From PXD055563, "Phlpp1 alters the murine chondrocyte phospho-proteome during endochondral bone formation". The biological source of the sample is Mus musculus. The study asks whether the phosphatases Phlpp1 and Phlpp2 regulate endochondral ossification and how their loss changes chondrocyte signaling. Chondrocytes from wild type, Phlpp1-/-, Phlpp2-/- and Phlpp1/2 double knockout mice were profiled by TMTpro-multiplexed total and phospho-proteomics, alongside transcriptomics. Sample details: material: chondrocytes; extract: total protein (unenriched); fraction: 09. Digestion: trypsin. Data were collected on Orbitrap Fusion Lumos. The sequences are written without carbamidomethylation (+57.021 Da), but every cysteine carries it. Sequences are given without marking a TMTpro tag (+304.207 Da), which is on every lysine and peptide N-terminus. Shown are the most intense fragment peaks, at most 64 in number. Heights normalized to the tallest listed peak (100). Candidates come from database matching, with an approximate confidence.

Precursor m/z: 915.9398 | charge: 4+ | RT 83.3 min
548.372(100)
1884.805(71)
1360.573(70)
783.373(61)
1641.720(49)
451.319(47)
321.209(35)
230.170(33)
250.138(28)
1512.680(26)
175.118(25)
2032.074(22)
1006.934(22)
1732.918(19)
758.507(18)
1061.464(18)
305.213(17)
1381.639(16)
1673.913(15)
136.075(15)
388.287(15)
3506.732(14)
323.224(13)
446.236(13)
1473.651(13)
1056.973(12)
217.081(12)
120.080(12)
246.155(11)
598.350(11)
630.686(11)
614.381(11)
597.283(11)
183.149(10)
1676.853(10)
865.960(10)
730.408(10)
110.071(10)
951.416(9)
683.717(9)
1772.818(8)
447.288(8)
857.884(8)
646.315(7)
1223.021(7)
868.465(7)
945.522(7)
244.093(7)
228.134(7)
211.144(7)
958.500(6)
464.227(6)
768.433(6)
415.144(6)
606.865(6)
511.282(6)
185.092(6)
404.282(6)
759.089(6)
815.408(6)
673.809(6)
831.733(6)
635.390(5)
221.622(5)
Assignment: TREEEEDSTMEAGDQVSEDTVEMPLPK
Confidence in the match: 90%
Could also be: none in contention
Mods: only the fixed ones
Intensity explained: 35%
Bond coverage: 9 of 26
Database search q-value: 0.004
Organism: Mus musculus
Annotation:
548.372(100) y2
1884.805(71) b14
1360.573(70) ?
783.373(61) ?
1641.720(49) b11
451.319(47) y1
321.209(35) ?
230.170(33) ?
250.138(28) ?
1512.680(26) b10
175.118(25) ?
2032.074(22) ?
1006.934(22) b15++
1732.918(19) ?
758.507(18) y4
1061.464(18) ?
305.213(17) cleaved tag
1381.639(16) b9
1673.913(15) ?
136.075(15) ?
388.287(15) ?
3506.732(14) ?
323.224(13) ?
446.236(13) ?
1473.651(13) ?
1056.973(12) ?
217.081(12) ?
120.080(12) ?
246.155(11) ?
598.350(11) ?
630.686(11) ?
614.381(11) ?
597.283(11) b7++
183.149(10) ?
1676.853(10) ?
865.960(10) ?
730.408(10) ?
110.071(10) ?
951.416(9) ?
683.717(9) ?
1772.818(8) ?
447.288(8) ?
857.884(8) ?
646.315(7) ?
1223.021(7) ?
868.465(7) ?
945.522(7) ?
244.093(7) internal AGD
228.134(7) ?
211.144(7) ?
958.500(6) ?
464.227(6) ?
768.433(6) ?
415.144(6) ?
606.865(6) ?
511.282(6) ?
185.092(6) ?
404.282(6) ?
759.089(6) ?
815.408(6) ?
673.809(6) ?
831.733(6) ?
635.390(5) ?
221.622(5) ?